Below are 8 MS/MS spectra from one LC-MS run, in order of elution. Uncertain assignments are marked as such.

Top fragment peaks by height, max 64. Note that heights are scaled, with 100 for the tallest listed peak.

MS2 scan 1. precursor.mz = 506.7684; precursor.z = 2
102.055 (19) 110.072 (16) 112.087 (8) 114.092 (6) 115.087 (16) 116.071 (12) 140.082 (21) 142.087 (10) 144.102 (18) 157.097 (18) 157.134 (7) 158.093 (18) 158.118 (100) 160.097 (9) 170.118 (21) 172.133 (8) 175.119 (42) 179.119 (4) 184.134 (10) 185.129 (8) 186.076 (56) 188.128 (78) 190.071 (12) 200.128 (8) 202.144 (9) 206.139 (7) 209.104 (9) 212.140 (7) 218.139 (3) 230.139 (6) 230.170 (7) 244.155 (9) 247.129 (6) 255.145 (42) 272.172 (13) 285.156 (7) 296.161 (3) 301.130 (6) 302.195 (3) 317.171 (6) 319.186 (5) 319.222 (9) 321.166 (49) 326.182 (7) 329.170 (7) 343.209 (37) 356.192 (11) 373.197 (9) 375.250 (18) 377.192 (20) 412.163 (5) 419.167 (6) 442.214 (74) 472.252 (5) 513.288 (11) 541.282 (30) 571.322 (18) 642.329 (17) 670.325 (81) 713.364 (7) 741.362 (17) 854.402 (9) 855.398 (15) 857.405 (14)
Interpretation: [+229.1629]-DD[-18.0106]VEAPR, probability 45% or [+229.1629]-D[-18.0106]DVEAPR, probability 45%
Localization is not certain.
Ions assigned (best match): 102.055 -> immonium E; 112.087 -> immonium R-NH3; 158.093 -> y1-NH3; 175.119 -> y1; 230.170 -> intact tag; 255.145 -> y2-NH3; 272.172 -> y2; 326.182 -> y3-NH3; 343.209 -> y3; 442.214 -> b2; 472.252 -> y4; 513.288 -> a3; 541.282 -> b3; 571.322 -> y5; 642.329 -> a4; 670.325 -> b4; 713.364 -> a5; 741.362 -> b5

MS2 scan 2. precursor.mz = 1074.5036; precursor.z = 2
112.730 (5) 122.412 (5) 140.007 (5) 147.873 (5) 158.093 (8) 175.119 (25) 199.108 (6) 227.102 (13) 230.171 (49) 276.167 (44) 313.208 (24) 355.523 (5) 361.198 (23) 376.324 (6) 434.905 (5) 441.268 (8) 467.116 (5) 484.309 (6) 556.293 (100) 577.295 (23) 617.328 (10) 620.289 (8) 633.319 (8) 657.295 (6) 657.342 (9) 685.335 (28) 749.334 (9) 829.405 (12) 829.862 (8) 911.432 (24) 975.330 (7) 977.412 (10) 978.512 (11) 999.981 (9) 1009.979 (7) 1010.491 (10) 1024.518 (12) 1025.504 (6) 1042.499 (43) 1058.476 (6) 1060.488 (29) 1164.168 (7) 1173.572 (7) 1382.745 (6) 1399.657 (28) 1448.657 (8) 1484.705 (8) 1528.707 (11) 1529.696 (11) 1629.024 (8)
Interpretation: [+229.1629]-M[+15.9949]QDEPELP[+15.9949]GSPEATETR, probability 35%
Ions assigned: 158.093 -> y1-NH3; 175.119 -> y1; 230.171 -> intact tag; 276.167 -> y2; 441.268 -> b2-CH4SO; 556.293 -> b3-CH4SO; 577.295 -> y5; 620.289 -> b3; 685.335 -> b4-CH4SO; 749.334 -> b4; 911.432 -> b6-CH4SO; 1024.518 -> b7-CH4SO; 1042.499 -> precursor-CH4SO++; 1060.488 -> y10; 1173.572 -> y11; 1399.657 -> y13; 1528.707 -> y14

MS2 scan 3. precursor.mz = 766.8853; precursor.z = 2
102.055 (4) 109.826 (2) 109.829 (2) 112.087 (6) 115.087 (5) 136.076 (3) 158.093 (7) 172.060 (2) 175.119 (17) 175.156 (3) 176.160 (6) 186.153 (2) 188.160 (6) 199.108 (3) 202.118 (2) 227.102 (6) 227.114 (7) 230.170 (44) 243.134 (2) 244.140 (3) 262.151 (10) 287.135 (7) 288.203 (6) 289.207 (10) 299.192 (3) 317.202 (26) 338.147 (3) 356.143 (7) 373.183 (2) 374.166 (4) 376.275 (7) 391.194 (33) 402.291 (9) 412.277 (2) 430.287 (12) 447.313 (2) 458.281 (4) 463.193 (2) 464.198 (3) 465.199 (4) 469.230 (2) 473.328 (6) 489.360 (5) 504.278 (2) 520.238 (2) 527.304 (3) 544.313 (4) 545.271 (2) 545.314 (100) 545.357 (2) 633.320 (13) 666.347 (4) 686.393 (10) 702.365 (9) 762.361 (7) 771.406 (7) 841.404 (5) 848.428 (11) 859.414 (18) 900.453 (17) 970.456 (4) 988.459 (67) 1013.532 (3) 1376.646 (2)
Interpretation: unknown

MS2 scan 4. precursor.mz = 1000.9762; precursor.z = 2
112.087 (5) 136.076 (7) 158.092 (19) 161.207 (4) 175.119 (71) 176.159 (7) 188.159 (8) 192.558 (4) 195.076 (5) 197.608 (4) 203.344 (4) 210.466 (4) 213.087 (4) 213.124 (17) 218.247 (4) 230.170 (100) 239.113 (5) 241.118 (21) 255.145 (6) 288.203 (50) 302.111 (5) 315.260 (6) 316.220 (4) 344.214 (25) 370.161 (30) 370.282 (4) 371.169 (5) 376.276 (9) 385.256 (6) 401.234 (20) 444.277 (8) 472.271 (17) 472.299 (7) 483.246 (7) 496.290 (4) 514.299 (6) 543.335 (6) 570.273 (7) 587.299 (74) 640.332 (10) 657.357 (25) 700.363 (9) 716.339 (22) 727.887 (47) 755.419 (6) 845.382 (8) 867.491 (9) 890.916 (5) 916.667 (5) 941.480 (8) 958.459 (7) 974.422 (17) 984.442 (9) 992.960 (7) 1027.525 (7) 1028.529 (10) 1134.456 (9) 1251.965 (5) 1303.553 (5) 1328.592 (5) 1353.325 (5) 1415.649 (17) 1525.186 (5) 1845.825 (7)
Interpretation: [+229.1629]-NGADEEEC[+57.0215]PLPE[+14.0157]EIR, probability 45% or [+229.1629]-NGADEEEC[+57.0215]PLPEE[+14.0157]IR, probability 45%
Localization is not certain.
Ions assigned (best match): 112.087 -> immonium R-NH3; 158.092 -> y1-NH3; 175.119 -> y1; 213.124 -> internal-PE[+14.0157]-CO; 230.170 -> intact tag; 241.118 -> internal-PE[+14.0157]; 288.203 -> y2; 316.220 -> a1; 344.214 -> b1; 370.161 -> internal-PE[+14.0157]E; 401.234 -> b2; 444.277 -> a3; 472.271 -> b3; 483.246 -> internal-LPE[+14.0157]E; 570.273 -> b4-NH3; 587.299 -> b4; 640.332 -> y5-NH3; 657.357 -> y5; 716.339 -> b5; 845.382 -> b6; 867.491 -> y7; 974.422 -> b7; 1027.525 -> y8; 1134.456 -> b8

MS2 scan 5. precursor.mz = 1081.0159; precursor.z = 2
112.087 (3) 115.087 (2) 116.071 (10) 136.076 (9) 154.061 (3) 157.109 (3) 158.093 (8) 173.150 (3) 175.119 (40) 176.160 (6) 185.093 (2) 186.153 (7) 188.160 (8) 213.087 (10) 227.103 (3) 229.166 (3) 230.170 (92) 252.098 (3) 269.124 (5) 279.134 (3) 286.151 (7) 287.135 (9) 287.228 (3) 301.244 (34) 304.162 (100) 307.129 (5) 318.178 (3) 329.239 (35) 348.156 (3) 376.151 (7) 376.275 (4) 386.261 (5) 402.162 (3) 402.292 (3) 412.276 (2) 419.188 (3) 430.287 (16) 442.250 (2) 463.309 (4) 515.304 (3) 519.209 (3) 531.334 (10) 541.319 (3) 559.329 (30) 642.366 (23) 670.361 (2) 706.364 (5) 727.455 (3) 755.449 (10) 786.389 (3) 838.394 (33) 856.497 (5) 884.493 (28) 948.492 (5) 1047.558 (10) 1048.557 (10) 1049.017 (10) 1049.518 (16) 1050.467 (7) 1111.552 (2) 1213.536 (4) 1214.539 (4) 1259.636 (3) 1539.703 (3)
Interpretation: [+229.1629]-VTEM[+15.9949]LEYPDYE[+14.0157]LDER, probability 85%
Ions assigned: 112.087 -> immonium R-NH3; 136.076 -> immonium Y; 157.109 -> y1-H2O; 158.093 -> y1-NH3; 175.119 -> y1; 185.093 -> internal-PD-CO; 213.087 -> internal-PD; 230.170 -> intact tag; 279.134 -> internal-YE[+14.0157]-CO; 286.151 -> y2-H2O; 287.135 -> y2-NH3; 301.244 -> a1; 304.162 -> y2; 307.129 -> internal-YE[+14.0157]; 329.239 -> b1; 376.151 -> internal-YPD; 402.162 -> y3-NH3; 402.292 -> a2; 412.276 -> b2-H2O; 419.188 -> y3; 430.287 -> b2; 519.209 -> internal-EM[+15.9949]LE; 531.334 -> a3; 541.319 -> b3-H2O; 559.329 -> b3; 642.366 -> b4-CH4SO; 706.364 -> b4; 755.449 -> b5-CH4SO; 838.394 -> y6; 884.493 -> b6-CH4SO; 948.492 -> b6; 1047.558 -> b7-CH4SO; 1048.557 -> b7-CH4SO isotope; 1049.017 -> precursor-CH4SO++; 1049.518 -> precursor-CH4SO++ isotope; 1050.467 -> y8; 1111.552 -> b7; 1213.536 -> y9; 1214.539 -> y9 isotope; 1259.636 -> b9-CH4SO

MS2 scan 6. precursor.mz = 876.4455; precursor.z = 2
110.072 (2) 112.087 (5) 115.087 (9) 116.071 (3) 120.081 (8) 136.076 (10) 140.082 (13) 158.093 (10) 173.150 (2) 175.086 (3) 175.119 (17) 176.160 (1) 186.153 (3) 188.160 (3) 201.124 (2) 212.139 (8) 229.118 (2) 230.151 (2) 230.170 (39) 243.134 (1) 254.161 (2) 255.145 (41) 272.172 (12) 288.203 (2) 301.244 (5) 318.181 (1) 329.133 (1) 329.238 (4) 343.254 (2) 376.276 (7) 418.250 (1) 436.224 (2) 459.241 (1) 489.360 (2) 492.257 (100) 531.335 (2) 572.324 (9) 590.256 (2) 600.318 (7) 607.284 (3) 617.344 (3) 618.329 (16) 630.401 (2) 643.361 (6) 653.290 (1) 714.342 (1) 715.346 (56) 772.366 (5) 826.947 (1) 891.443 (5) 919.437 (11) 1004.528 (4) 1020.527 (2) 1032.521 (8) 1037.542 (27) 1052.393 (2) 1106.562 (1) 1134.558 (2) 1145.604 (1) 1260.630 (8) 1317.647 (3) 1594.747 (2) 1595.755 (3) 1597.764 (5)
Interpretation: [+229.1629]-VDSSN[-17.0265]GFLIDGYPR, probability 75%
Ions assigned: 112.087 -> immonium R-NH3; 120.081 -> immonium F; 136.076 -> immonium Y; 158.093 -> y1-NH3; 175.119 -> y1; 201.124 -> internal-ID-CO; 229.118 -> internal-ID; 230.170 -> intact tag; 254.161 -> y2-H2O; 255.145 -> y2-NH3; 272.172 -> y2; 301.244 -> a1; 318.181 -> internal-GFL; 329.238 -> b1; 492.257 -> y4; 590.256 -> y5-NH3; 600.318 -> b4-H2O; 607.284 -> y5; 618.329 -> b4; 715.346 -> b5; 772.366 -> b6; 891.443 -> a7; 919.437 -> b7; 1004.528 -> a8; 1032.521 -> b8; 1037.542 -> y9; 1134.558 -> y10; 1145.604 -> b9; 1260.630 -> b10; 1317.647 -> b11

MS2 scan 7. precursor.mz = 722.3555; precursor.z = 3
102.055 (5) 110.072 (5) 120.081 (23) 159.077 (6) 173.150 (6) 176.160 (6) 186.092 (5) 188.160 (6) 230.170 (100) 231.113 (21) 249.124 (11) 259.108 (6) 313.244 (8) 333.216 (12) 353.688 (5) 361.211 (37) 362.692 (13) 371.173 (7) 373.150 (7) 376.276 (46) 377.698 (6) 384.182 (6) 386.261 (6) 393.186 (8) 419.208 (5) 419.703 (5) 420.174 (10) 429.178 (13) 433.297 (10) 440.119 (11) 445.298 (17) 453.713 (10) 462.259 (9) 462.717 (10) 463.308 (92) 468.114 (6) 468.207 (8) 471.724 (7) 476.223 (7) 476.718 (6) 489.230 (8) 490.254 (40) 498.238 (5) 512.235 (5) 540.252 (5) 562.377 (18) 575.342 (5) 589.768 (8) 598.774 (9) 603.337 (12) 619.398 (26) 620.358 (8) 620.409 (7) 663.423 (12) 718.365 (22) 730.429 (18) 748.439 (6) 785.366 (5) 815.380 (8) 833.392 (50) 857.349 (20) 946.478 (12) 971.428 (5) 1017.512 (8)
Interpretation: none found

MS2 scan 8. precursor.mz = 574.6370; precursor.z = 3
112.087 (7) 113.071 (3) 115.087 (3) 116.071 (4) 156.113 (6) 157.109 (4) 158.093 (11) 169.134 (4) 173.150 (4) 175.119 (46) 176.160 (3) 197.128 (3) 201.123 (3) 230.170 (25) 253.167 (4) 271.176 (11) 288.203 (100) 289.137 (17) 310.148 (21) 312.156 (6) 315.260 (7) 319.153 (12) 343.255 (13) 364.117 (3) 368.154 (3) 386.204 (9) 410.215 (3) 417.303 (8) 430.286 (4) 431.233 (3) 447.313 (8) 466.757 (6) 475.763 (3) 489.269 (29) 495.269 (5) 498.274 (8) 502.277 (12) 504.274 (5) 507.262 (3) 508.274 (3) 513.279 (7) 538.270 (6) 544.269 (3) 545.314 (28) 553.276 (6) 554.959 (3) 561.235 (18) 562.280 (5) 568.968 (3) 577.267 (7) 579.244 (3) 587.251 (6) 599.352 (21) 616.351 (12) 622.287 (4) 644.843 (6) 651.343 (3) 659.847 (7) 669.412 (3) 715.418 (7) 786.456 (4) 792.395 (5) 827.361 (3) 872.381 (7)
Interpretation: [+229.1629]-ISDAVAALDPVDLR + a calcium ion in place of two protons (+37.947 Da) (site open), probability 90%
Ions assigned: 112.087 -> immonium R-NH3; 157.109 -> y1-H2O; 158.093 -> y1-NH3; 169.134 -> internal-PV-CO; 175.119 -> y1; 197.128 -> internal-PV; 230.170 -> intact tag; 271.176 -> y2-NH3; 288.203 -> y2; 312.156 -> internal-PVD; 315.260 -> a1; 343.255 -> b1; 364.117 -> internal-LD[+37.9469]P; 368.154 -> y6-NH3++; 386.204 -> y3-NH3; 430.286 -> b2; 545.314 -> b3; 599.352 -> y5; 616.351 -> b4; 715.418 -> b5; 786.456 -> b6

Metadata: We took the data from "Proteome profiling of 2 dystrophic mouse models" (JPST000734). The sample analysed here came from Mus musculus. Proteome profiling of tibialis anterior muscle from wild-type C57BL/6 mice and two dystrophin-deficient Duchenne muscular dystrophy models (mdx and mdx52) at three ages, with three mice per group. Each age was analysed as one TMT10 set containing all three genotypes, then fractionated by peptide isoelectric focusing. Recorded for this sample: strain: C57BL/6 background; material: tibialis anterior muscle; health: mixed: healthy and Duchenne muscular dystrophy models; time: 80 weeks of age; multiplexed genotypes: wild type, mdx, mdx52 (3 mice each); fraction: IEF fraction 09. The protease here was trypsin. Fragmentation was carried out by HCD, with Q Exactive as the instrument.